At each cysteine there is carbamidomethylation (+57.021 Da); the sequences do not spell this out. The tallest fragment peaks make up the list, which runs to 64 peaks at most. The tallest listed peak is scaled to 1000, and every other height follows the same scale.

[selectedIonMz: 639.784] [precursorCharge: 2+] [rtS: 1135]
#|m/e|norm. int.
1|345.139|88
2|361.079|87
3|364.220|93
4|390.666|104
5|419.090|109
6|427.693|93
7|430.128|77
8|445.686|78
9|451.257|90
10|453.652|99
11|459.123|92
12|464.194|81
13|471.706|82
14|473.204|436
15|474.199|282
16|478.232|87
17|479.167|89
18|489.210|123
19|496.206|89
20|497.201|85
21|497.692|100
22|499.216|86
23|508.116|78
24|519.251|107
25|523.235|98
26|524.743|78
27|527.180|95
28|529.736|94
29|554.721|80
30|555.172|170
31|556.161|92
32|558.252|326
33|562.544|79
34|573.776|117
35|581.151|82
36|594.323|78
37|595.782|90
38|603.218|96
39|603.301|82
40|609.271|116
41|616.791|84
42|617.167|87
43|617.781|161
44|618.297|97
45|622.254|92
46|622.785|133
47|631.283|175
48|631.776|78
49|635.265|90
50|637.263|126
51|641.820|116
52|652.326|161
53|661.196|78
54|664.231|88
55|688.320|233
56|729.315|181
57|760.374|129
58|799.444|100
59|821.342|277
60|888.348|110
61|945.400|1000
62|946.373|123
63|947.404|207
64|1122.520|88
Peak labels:
m/z 688.320: y5
m/z 945.400: y7
m/z 473.204: y7++
m/z 558.252: y9++
m/z 888.348: b7
m/z 555.172: internal-PCHC
First choice: YGLPCHCPFK (60%); or anything else (40%)

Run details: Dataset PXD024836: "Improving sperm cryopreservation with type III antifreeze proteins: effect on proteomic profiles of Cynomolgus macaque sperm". The sample: organism: Macaca fascicularis; material: sperm. Protease: trypsin. MS/MS acquired on timsTOF Pro.